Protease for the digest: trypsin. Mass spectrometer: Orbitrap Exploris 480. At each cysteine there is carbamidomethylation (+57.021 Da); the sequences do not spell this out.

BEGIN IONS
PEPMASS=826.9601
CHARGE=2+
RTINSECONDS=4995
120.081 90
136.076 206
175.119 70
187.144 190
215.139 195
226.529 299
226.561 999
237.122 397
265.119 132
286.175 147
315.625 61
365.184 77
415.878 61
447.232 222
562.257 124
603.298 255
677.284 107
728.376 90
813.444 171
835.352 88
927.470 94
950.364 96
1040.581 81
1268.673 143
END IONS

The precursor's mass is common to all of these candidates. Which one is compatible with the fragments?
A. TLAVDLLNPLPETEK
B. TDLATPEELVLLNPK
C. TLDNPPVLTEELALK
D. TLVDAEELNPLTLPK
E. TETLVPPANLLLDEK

Chosen: A (TLAVDLLNPLPETEK).

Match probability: 0.99
Peak identities:
a2	187.144
b2	215.139
b3	286.175
y5	603.298
y7	813.444
y8	927.470
y9	1040.581
y11	1268.673